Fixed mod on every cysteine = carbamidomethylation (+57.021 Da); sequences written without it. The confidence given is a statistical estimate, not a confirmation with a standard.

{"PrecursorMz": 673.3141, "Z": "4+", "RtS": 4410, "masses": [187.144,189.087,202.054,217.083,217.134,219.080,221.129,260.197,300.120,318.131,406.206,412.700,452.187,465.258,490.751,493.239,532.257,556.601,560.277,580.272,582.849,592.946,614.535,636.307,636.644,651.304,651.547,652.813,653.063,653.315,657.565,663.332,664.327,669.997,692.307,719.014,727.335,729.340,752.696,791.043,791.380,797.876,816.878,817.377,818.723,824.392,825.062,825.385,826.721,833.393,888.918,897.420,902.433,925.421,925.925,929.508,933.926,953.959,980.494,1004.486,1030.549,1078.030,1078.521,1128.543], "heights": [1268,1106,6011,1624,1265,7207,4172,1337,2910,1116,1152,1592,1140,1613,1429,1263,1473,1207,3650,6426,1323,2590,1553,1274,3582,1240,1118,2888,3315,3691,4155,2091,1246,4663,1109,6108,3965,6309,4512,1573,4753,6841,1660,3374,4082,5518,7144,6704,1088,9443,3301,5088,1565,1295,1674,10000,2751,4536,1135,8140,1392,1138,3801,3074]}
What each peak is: y(9) 980.494 | y(9)++ 490.751 | y(13)++ 729.340 | y(14)++ 797.876 | y(14)+++ 532.257 | y(15)++ 833.393 | y(16)++ 897.420 | y(17)++ 953.959 | y(17)+++ 636.307 | y(18)++ 1004.486 | y(18)+++ 669.997 | y(19)++ 1078.030 | y(19)+++ 719.014 | y(20)++ 1128.543 | y(20)+++ 752.696 | y(21)+++ 791.043 | b(2) 219.080 | y(15)-H2O++ 824.392 | y(16)-NH3++ 888.918 | int(TD-CO) 189.087 | int(TD) 217.083 | int(TDT-H2O) 300.120 | int(TDT) 318.131 | int(QAHD) 452.187
Rank 1: AM[Oxidation]TDTFTLQAHDQFSPFSSSSGRR
Confidence in the match: 90%
Theoretical neutral mass: 2689.2191 Da | Precursor error: +3.1 ppm | Bonds covered: 11 of 23 | Protein: Methylcrotonoyl-CoA carboxylase subunit alpha, mitochondrial (MCCC1, Q96RQ3) | Protein positions: 521-544 | Residues the ladder does not order: A1-M2, D12-S15, P16-R24

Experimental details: This sample is of Homo sapiens origin. enzyme=trypsin. MS/MS fragmentation: HCD.